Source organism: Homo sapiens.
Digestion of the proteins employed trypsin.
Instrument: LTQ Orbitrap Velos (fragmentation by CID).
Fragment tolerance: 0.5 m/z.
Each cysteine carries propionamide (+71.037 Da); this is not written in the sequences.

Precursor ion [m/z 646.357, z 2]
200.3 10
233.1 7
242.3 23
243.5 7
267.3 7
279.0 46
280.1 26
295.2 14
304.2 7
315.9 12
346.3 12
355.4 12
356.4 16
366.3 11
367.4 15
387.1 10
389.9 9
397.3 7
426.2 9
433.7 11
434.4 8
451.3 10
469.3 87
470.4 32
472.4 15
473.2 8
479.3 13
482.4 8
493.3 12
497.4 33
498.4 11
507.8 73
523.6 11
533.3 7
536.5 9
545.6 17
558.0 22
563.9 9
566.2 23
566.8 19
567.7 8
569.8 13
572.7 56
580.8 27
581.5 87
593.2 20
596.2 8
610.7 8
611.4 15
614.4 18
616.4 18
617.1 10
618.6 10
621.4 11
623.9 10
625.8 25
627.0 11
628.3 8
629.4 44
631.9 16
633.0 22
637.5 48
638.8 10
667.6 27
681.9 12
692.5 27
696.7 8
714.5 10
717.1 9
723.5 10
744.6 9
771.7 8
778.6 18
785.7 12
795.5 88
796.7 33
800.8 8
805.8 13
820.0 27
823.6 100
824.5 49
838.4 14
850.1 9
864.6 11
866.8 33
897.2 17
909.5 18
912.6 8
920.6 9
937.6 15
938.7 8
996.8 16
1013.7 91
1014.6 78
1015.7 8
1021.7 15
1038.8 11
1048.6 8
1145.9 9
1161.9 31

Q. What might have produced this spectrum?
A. LQLNPTQAFFL
Assignment confidence: very high
Lower-ranked matches: none close

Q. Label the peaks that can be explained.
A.
y2	279.0
y3	426.2
y4	497.4
y7	823.6
y8	937.6
b2	242.3
b3	355.4
b4	469.3
b6	667.6
b7	795.5
b8	866.8
b9	1013.7
y4-H2O	479.3
b4-H2O	451.3
p-H2O 2+	637.5
b4 M+1	470.4
y4 M+1	498.4
y7 M+1	824.5
y8 M+1	938.7

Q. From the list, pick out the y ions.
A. y2, y3, y4, y7 and y8.